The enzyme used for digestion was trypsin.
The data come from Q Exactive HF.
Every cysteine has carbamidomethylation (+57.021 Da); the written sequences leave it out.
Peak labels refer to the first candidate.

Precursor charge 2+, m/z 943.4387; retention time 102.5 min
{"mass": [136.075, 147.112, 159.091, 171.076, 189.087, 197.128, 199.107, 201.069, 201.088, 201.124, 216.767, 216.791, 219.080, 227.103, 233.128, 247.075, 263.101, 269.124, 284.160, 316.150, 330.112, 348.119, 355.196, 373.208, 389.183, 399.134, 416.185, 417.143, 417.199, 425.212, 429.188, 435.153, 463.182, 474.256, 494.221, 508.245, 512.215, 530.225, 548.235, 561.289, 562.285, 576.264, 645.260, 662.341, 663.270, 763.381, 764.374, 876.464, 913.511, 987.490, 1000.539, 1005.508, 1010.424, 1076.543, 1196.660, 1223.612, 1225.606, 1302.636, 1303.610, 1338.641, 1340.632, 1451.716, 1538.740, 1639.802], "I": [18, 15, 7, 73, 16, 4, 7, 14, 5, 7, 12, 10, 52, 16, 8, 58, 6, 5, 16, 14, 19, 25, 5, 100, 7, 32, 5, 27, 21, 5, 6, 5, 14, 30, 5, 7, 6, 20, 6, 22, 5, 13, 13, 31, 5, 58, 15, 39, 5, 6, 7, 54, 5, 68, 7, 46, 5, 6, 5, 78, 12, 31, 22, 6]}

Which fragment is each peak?
* 147.112 = y1 +K
* 373.208 = y3 +PE
* 474.256 = y4 +T
* 561.289 = y5 +S
* 662.341 = y6 +T
* 763.381 = y7 +T
* 876.464 = y8 +I
* 1005.508 = y9 +E
* 1076.543 = y10 +A
* 1223.612 = y11 +F
* 1338.641 = y12 +D
* 1451.716 = y13 +L
* 1538.740 = y14 +S
* 1639.802 = y15 +T
* 247.075 = b2 +N[+0.9840]M
* 348.119 = b3 +T
* 435.153 = b4 +S
* 548.235 = b5 +L
* 663.270 = b6 +D
* 355.196 = y3-H2O
* 987.490 = y9-H2O
* 330.112 = b3-H2O
* 417.143 = b4-H2O
* 530.225 = b5-H2O
* 645.260 = b6-H2O
* 219.080 = a2
* 171.076 = internal-TS-H2O
* 189.087 = internal-TS
* 199.107 = internal-TP
* 201.088 = internal-AE
* 201.124 = internal-SL
* 227.103 = internal-PE
* 263.101 = internal-DF
* 316.150 = internal-SLD
* 417.199 = internal-TSLD
* 463.182 = internal-DFAE

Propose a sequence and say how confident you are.
N[+0.9840]MTSLDFAEITTSTPEK - almost certain